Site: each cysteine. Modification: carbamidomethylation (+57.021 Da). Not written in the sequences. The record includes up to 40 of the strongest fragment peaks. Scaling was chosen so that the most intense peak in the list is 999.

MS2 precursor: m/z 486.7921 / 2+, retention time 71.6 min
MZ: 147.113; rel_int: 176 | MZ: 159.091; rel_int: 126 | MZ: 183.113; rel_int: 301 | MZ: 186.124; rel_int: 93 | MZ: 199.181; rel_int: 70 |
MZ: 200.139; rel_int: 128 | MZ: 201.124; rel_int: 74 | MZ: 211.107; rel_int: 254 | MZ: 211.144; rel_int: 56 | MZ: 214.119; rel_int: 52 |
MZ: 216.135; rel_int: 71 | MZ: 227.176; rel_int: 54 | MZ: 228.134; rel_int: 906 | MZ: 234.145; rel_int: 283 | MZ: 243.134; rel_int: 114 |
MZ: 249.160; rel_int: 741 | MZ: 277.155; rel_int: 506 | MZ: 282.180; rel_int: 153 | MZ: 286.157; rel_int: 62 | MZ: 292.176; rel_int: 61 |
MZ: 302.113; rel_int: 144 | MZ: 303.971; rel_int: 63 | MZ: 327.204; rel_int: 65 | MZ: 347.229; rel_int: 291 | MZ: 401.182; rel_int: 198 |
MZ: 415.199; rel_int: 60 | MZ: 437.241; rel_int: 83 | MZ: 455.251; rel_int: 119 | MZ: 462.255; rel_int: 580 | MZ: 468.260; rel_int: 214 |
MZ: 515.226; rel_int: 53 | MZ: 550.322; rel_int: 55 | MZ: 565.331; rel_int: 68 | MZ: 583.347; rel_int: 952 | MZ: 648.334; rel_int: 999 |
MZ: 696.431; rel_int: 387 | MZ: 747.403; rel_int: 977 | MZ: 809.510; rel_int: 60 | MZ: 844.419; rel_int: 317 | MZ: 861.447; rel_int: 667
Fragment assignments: 147.113 [y_1 +K] | 583.347 [y_5] | 292.176 [y_5^2] | 696.431 [y_6 +L] | 809.510 [y_7 +L] | 277.155 [b_2 +YL] | 565.331 [y_5-H2O] | 249.160 [a_2] | 437.241 [PPLE internal]
Sequence: YLLPPLEK, 0.98
Mods: none; Formula: C48H77N9O12; Calculated mass: 971.5692 Da; Precursor error: +0.5 ppm; Intensity explained: 29%; Backbone bonds with an ion: 4 of 7; Species: Bos taurus; Stretches of unproven order: P4-E7
Probable co-eluting peptide: LNVWDLSK [z=2] - 228.134 [b_2] | 234.145 [y_2] | 327.204 [b_3] | 347.229 [y_3] | 462.255 [y_4] | 648.334 [y_5] | 747.403 [y_6] | 861.447 [y_7]

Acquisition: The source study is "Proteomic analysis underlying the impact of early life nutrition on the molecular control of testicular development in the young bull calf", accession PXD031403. The specimen is from Bos taurus. Sample details: material: testes parenchyma. The peptides come from proteins digested with trypsin. Mass spectrometer Q Exactive, fragmentation HCD.